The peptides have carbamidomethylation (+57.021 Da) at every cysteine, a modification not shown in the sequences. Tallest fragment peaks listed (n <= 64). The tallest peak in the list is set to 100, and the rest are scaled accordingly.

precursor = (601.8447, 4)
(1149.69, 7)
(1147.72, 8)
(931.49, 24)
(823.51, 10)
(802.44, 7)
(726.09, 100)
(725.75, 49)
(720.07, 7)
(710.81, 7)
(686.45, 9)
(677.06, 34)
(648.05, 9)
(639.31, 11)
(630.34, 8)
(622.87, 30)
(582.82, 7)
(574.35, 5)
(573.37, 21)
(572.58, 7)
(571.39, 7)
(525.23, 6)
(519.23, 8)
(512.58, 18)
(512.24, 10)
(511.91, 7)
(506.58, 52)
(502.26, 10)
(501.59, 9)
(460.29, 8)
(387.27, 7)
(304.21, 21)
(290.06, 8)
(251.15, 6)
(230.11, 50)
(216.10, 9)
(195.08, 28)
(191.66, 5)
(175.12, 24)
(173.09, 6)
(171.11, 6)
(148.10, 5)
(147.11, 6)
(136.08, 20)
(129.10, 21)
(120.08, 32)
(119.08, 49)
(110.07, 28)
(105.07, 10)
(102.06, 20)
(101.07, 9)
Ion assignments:
175.12	y1 +R
460.29	y4 +TLA
573.37	y5 +L
686.45	y6 +L
823.51	y7 +H
1147.72	y10 +PQV
574.35	y10++
622.87	y11++ +P
725.75	y19+++
230.11	b2 +TQ
101.07	imm(Q)
102.06	imm(E)
110.07	imm(H)
120.08	imm(F)
726.09	y19+++ isotope
Suggested sequence: TQFSGLRQELPPQVHLLTLAR [90%]
Theoretical neutral mass: 2403.3387 Da; Precursor mass error: +4.6 ppm; Share of listed intensity explained: 46%; Protein's organism: Mus musculus; Measured neutral mass: 2403.350 Da

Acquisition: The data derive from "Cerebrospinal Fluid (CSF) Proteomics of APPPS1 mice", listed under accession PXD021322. Organism(s): Mus musculus. Recorded for this sample: material: cerebrospinal fluid; time: adult. Digest: trypsin. The instrument in this experiment was Q Exactive; ions were fragmented by HCD.